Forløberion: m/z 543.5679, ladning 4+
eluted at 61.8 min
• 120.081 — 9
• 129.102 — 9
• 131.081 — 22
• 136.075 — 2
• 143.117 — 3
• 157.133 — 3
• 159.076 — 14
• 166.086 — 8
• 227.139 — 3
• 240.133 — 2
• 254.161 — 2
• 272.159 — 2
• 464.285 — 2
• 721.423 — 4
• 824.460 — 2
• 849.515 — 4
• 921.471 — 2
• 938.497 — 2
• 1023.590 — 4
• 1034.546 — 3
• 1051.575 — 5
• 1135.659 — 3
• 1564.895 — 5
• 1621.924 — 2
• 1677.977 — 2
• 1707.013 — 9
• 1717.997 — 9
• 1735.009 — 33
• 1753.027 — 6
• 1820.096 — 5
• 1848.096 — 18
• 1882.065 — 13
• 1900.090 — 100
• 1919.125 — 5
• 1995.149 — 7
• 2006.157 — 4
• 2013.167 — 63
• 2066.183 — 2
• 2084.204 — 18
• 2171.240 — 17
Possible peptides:
  SALPRWKQQNIKKEKGLF, high, 90%
Formula: C100H163N29O25 | Monoisotopic mass: 2170.2375 Da | Precursor mass error: +2.3 ppm | Share of listed intensity explained: 68% | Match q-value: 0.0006 | From protein: Villin-1 (Vil1, Q62468) | Taxon: Mus musculus | Precursor neutral mass: 2170.242 Da | Order not fixed by the main ion series: P4-I11, K13-E14, K15-L17
Peak annotations: 120.08: imm F | 131.08: a(2) | 159.08: b(2) | 166.09: y(1) | 254.16: internal PR | 272.16: b(3) | 464.29: y(4) | 721.42: y(6) | 849.52: y(7) | 1882.07: y(15)-H2O | 1900.09: y(15) | 1995.15: y(16)-H2O | 2006.16: b(17) | 2013.17: y(16) | 2066.18: y(17)-H2O | 2084.20: y(17) | 2171.24: parent

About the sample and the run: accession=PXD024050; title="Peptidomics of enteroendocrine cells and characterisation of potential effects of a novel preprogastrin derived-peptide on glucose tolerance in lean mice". The sample comes from Mus musculus. Protease treatment was omitted before the peptides were measured. Mass spectrometer: Q Exactive.